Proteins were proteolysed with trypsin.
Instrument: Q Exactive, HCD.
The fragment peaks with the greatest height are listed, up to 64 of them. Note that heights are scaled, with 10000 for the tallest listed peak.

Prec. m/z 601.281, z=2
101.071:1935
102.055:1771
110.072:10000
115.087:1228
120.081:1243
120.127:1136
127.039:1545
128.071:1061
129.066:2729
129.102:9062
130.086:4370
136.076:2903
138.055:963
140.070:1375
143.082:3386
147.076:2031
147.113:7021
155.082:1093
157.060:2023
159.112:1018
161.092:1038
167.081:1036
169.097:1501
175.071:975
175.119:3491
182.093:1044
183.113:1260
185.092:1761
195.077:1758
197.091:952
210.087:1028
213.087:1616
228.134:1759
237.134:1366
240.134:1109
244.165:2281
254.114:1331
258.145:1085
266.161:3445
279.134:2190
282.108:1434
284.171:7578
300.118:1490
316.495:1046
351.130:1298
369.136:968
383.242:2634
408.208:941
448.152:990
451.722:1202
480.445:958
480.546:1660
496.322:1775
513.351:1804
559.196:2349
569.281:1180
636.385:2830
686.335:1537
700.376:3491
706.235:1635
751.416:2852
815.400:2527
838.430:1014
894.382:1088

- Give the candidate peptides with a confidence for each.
  [Gln->pyro-Glu]-QTSSDGM[Oxidation]IVHK (almost certain)

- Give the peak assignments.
  y1 +K at 147.113, y2 +H at 284.171, y3 +V at 383.242, y4 +I at 496.322, y6 +GM[Oxidation] at 700.376, y7 +D at 815.400, y7²⁺ at 408.208, y8²⁺ +S at 451.722, b2 +[Gln->pyro-Glu]-QT at 213.087, b3 +S at 300.118, b6 +SDG at 559.196, b7 +M[Oxidation] at 706.235, y1-H2O at 129.102, y1-NH3 at 130.086, y2-H2O at 266.161, y6-CH4SO at 636.385, b2-H2O at 195.077, b3-H2O at 282.108, b4-H2O at 369.136, a2 at 185.092, parent-CH4SO²⁺ at 569.281, internal SS-CO at 147.076, internal SS-H2O at 157.060, internal SS at 175.071, internal VH at 237.134, Imm-Q at 101.071, Imm-H at 110.072